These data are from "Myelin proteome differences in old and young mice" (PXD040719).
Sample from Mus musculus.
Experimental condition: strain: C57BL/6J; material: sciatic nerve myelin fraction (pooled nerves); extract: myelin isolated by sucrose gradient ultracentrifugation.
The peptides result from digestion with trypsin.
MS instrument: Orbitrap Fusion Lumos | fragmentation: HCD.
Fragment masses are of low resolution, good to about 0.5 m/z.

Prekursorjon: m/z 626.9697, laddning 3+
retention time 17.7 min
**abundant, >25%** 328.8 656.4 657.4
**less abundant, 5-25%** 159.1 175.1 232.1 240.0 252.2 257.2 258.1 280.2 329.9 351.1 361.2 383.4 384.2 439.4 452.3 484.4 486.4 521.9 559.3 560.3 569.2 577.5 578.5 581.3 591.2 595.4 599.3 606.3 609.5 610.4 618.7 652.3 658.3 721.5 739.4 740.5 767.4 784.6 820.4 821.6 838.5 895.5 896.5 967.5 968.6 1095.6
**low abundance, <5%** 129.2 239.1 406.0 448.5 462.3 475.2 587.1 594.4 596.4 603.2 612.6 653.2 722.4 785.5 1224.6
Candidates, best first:
1) GGHVTEASVEQQPPTEGR (99%)
Calculated monoisotopic mass: 1877.8868 Da
Precursor mass error: +0.3 ppm
Explained intensity: 61%
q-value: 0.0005
Protein match: Spectrin beta, non-erythrocytic 5 (Sptbn5, A0A571BF02)
Protein's organism: Mus musculus
Measured neutral mass: 1877.887 Da
Residues the ladder does not order: G1-H3, E16-G17
Labelled peaks: y6 656.4, y6^2 328.8, y6 isotope 657.4, y5 559.3, b9-H2O 820.4, b10 967.5, b8 739.4, b8-H2O 721.5, b6 581.3, b9 838.5, y7 784.6, y5^2 280.2, y2 or y4^2 232.1, b4 351.1, y7-NH3 767.4, b10 isotope 968.6, b7 652.3, y8-NH3 895.5, b3 252.2, y1 175.1, b5 452.3, b10^2 484.4, y3 361.2, b11 1095.6, y7 isotope 785.5, b8-H2O isotope 722.4, y4 462.3